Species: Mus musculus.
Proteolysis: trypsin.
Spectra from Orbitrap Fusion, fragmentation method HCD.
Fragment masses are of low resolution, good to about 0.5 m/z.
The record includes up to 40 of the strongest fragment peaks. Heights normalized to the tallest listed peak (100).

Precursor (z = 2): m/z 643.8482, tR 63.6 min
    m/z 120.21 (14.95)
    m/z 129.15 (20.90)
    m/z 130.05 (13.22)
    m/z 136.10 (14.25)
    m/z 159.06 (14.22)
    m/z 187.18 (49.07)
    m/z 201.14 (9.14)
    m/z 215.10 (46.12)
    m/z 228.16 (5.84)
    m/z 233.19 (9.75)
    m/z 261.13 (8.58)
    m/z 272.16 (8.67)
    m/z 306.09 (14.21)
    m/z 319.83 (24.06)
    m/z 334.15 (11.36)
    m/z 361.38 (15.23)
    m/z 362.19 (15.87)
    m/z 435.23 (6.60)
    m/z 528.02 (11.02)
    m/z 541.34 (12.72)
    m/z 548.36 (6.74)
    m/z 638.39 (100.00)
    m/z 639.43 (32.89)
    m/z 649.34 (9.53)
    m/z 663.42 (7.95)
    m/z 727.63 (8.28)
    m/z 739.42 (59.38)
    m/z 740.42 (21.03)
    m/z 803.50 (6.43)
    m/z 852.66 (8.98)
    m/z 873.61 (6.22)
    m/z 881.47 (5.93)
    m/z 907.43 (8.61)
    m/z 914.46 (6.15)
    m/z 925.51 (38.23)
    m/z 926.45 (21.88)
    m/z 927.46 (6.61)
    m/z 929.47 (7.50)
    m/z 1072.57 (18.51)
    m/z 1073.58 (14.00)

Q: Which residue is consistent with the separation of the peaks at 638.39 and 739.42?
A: The gap equals 101.03 and corresponds to threonine (T), which has a residue mass of 101.05.

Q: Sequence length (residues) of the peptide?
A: It has 11 residues.

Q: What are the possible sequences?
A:
#1 TLFWTPPATPR (99%)

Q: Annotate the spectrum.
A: 120.21 [imm. F]; 159.06 [imm. W]; 187.18 [a2]; 215.10 [b2]; 272.16 [y2]; 319.83 [y6^2]; 334.15 [a3]; 361.38 [y7-H2O^2]; 362.19 [b3]; 528.02 [y9-H2O^2]; 541.34 [y5]; 548.36 [b4]; 638.39 [y6]; 639.43 [y6 M+1]; 649.34 [b5]; 739.42 [y7]; 740.42 [y7 M+1]; 907.43 [y8-H2O]; 914.46 [b8]; 925.51 [y8]; 926.45 [y8 M+1]; 1072.57 [y9]; 1073.58 [y9 M+1]